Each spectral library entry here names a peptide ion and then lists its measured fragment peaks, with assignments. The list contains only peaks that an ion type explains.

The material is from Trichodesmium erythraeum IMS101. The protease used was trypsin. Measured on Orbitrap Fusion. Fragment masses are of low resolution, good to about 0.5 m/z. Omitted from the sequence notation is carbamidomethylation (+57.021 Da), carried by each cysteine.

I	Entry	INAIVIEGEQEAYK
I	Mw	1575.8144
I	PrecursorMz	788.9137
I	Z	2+
Product m/z	RelativeIntensity	ion
136.14	157	imm. Y
147.10	108	y1
200.11	103	a2
228.12	775	b2
281.17	117	b3-H2O
299.14	1000	b3
310.18	155	y2
381.23	134	y3
384.21	143	a4
412.24	107	b4
510.21	151	y4
511.20	186	b5
638.30	159	y5
824.30	341	y7
825.39	225	y7 M+1
935.34	105	y8-H2O
953.38	157	y8
1066.49	433	y9
1165.54	441	y10
1166.52	399	y10 M+1
$$$$
P(correct): 99%